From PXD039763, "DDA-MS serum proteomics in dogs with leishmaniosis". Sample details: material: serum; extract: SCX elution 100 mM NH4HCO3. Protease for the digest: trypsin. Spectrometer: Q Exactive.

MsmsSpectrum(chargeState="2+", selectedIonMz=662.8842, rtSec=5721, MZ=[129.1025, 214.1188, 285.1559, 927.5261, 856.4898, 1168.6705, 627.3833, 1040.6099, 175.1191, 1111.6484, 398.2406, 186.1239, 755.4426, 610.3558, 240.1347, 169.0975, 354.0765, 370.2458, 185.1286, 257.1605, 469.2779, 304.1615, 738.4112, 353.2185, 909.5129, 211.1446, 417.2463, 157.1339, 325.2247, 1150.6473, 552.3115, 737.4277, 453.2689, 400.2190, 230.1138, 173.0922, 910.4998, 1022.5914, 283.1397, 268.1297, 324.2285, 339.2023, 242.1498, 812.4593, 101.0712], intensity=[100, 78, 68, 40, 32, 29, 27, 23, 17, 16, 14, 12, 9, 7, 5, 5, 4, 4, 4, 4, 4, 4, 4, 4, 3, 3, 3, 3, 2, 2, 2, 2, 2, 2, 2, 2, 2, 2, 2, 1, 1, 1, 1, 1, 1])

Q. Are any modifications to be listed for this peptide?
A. Yes. Modification entry: carbamidomethylation on the N-terminus.

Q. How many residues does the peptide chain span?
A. The peptide is 12 residues long.

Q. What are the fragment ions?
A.
  175.1191 y1
  304.1615 y2
  417.2463 y3
  627.3833 y5
  755.4426 y6
  856.4898 y7
  927.5261 y8
  1040.6099 y9
  1111.6484 y10
  1168.6705 y11
  214.1188 b2
  285.1559 b3
  398.2406 b4
  469.2779 b5
  1150.6473 b11
  400.2190 y3-NH3
  610.3558 y5-NH3
  737.4277 y6-H2O
  738.4112 y6-NH3
  909.5129 y8-H2O
  910.4998 y8-NH3
  1022.5914 y9-H2O
  552.3115 b6-H2O
  129.1025 a1
  186.1239 a2
  257.1605 a3
  370.2458 a4
  157.1339 internal-AL-CO
  173.0922 internal-AT
  185.1286 internal-AL
  211.1446 internal-PL
  230.1138 internal-TQ
  242.1498 internal-GAL
  324.2285 internal-PLL
  339.2023 internal-QPL
  453.2689 internal-PLLE
  101.0712 imm. Q

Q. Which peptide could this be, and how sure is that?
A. (cam)-VGALATQPLLER (85%) or another sequence or form (15%)

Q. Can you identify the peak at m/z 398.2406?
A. The peak at m/z 398.2406 is b4: the first 4 residues (VGAL), charge 1+.

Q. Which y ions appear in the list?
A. y1, y2, y3, y5, y6, y7, y8, y9, y10 and y11.